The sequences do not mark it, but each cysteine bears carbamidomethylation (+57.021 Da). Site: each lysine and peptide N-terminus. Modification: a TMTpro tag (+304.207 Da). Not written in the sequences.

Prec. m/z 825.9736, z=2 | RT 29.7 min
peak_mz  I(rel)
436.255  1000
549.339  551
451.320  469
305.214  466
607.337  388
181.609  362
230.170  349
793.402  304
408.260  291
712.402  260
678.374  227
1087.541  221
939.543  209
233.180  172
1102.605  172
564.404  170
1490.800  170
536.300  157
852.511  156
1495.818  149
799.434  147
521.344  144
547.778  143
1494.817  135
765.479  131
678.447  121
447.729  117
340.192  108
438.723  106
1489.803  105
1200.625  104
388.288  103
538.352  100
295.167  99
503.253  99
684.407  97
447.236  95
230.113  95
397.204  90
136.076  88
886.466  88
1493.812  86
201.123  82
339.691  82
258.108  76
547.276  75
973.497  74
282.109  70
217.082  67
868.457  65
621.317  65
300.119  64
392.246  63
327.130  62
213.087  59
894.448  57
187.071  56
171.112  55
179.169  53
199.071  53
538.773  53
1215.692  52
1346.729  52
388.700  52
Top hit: MIYSSSNLK (confidence 99%)
PTMs: only the fixed ones
Calculated monoisotopic mass: 1649.9308 Da
Precursor mass error: +1.1 ppm
Share of listed intensity explained: 51%
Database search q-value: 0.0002
Protein match: RNA-binding protein 27 (RBM27, Q9P2N5)
Protein's organism: Homo sapiens
Observed mass: 1649.933 Da
Labelled peaks: b1 (436.255); b2 (549.339); y1 (451.320); whole tag (305.214); a1 (408.260); b3 (712.402); b7 (1087.541); y6 (939.543); y7 (1102.605); y2 (564.404); y5 (852.511); b4 (799.434); a2 (521.344); y4 (765.479); y3 (678.447); b8 (1200.625); a3 (684.407); immonium Y (136.076); b5 (886.466); b6 (973.497); b5-H2O (868.457); y8 (1215.692)

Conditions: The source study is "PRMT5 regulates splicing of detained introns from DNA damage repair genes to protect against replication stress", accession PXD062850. The biological source of the sample is Homo sapiens. Sample details: material: Merkel cell carcinoma cells. The sample was digested using trypsin. Run on Orbitrap Eclipse, fragmented with HCD.